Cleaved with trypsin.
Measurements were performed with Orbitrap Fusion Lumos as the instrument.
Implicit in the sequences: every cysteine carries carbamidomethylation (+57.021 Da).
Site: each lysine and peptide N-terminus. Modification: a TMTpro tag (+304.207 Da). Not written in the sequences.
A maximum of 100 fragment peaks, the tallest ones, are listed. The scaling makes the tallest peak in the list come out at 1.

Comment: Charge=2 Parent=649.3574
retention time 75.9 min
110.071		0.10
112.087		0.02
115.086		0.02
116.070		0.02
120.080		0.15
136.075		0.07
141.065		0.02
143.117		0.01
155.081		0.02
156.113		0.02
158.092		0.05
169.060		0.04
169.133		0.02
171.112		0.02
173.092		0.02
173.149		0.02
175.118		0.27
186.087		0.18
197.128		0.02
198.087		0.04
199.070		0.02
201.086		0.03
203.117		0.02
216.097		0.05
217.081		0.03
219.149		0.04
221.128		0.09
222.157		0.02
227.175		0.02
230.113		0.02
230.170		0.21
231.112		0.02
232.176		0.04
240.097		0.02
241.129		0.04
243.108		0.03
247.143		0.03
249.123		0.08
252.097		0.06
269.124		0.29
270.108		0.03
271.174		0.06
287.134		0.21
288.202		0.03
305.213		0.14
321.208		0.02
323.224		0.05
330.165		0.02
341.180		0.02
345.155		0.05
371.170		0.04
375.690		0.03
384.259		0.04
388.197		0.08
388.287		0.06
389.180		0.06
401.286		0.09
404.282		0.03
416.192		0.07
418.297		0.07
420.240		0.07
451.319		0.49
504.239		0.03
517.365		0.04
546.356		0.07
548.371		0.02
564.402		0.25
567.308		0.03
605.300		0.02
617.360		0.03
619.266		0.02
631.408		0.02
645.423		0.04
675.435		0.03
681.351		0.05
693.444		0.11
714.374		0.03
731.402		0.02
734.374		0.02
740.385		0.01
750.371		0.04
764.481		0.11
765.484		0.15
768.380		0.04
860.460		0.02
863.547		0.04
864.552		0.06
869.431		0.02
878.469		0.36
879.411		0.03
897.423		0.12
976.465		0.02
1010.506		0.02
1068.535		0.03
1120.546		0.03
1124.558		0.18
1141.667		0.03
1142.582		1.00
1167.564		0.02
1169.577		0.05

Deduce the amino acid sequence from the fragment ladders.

A precursor at m/z 649.3574 with charge 2+ means a neutral mass of 1296.700 Da.

We read the y series from the C-terminus, starting from water plus a proton (19.018):
y1 175.118: +156.100 = R
y2 288.202: +113.084 = L/I
y3 401.286: +113.084 = L/I
y5 617.360: +216.074 = a gap that may be D + T, or E + S (this step gives no order)
y6 731.402: +114.042 = N
y7 878.469: +147.067 = F
Remaining mass between the last y ion and MH+: 419.24 = D with the terminal +304.21

b ladder as read from the N-terminus, with a proton (1.007) as the base:
b1 420.240: +419.233 = D with the terminal +304.21
b2 567.308: +147.068 = F
b3 681.351: +114.043 = N
b4 768.380: +87.029 = S
b5 897.423: +129.043 = E
b6 1010.506: +113.083 = L/I
Last b -> MH+ - H2O (whole peptide): 269.19 = a gap that may be L/I + R (this step gives no order)

The sequence assigned to this spectrum is DFNSELLR, and its computed mass is 1296.700 Da. These steps cannot tell L from I.

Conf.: confident, 99%
Explained peaks:
- 112.09: R-NH3 immonium
- 120.08: F immonium
- 158.09: y1-NH3
- 175.12: y1
- 271.17: y2-NH3
- 288.20: y2
- 305.21: whole tag
- 330.17: int. SEL
- 384.26: y3-NH3
- 401.29: y3
- 420.24: b1
- 567.31: b2
- 617.36: y5
- 681.35: b3
- 714.37: y6-NH3
- 731.40: y6
- 740.39: a4
- 750.37: b4-H2O
- 768.38: b4
- 860.46: y7-H2O
- 869.43: a5
- 878.47: y7
- 879.41: b5-H2O
- 897.42: b5
- 1010.51: b6